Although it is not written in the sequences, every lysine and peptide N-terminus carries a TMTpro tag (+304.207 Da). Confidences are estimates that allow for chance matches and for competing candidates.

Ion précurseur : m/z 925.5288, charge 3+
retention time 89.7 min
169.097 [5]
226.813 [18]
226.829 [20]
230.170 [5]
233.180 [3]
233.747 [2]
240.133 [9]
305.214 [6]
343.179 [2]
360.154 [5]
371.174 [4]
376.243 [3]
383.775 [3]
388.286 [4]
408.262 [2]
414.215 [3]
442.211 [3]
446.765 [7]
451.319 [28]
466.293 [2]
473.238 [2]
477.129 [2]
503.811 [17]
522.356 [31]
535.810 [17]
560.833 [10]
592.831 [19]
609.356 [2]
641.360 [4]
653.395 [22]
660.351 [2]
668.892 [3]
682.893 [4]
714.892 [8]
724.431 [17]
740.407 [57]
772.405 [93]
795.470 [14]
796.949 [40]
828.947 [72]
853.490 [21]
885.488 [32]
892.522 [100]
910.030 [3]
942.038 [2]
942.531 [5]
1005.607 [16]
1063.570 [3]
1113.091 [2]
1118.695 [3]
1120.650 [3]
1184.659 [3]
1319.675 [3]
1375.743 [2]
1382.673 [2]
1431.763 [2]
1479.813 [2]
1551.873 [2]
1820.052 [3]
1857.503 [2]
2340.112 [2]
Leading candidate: M[+15.9949]KADNPFDLLLPAAMAK (0.99)
Formula: C107[13C]21H211N23[15N]6O33S2 | Precursor error: -1.7 ppm | Bonds covered: 13 of 16 | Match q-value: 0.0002 | Neutral mass: 2773.565 Da | Stretches of unproven order: M1-D4
Explained peaks: y1 at 451.319 | y2 at 522.356 | y3 at 653.395 | y4 at 724.431 | y5 at 795.470 | y6 at 892.522 | y6++ at 446.765 | y7 at 1005.607 | y8 at 1118.695 | b4++ at 535.810 | b5 at 1184.659 | b5++ at 592.831 | b6++ at 641.360 | b7++ at 714.892 | b8++ at 772.405 | b9++ at 828.947 | b10++ at 885.488 | b11++ at 942.038 | b8-CH4SO at 1479.813 | PA internal at 169.097 | PAA internal at 240.133 | PFD internal at 360.154 | PAAM internal at 371.174 | PAAMA internal at 442.211 | PFDL internal at 473.238 | intact tag at 305.214

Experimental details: Proteins were digested with trypsin. The instrument in this experiment was Orbitrap Fusion Lumos.